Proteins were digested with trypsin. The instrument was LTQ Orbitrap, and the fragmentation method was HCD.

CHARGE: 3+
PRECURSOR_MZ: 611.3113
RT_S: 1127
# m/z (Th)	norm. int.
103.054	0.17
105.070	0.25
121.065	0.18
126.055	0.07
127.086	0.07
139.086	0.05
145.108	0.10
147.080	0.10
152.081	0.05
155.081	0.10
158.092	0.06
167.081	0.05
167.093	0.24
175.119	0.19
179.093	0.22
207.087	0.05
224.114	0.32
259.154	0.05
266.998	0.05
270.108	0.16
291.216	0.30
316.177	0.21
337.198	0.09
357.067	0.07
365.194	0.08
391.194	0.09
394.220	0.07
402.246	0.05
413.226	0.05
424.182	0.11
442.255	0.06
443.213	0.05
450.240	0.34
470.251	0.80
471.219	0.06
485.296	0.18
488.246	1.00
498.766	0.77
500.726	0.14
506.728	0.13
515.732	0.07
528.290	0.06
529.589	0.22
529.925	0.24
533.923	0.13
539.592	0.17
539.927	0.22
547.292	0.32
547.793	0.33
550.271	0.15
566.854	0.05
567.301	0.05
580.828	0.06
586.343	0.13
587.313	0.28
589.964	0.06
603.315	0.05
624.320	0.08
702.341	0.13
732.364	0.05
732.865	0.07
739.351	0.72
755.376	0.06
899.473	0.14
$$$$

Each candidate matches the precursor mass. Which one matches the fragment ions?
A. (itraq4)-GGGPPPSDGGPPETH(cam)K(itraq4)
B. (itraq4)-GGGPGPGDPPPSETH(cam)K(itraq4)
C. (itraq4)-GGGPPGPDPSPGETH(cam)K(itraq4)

Select B ((itraq4)-GGGPGPGDPPPSETH(cam)K(itraq4)). Matched b and y ion counts: 6 for A, 14 for B and 7 for C.

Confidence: 90%
Matched peaks: intact tag 145.108, b2 259.154, internal-PGD 270.108, y1 291.216, b3 316.177, b4 413.226, internal-PGPGD 424.182, a5 442.255, y6 2+ 450.240, b5 470.251, y2 485.296, y7 2+ 498.766, y8 2+ 547.292, y8 2+ isotope 547.793, b6 567.301, y3 586.343, b7 624.320, b8 739.351, y6 899.473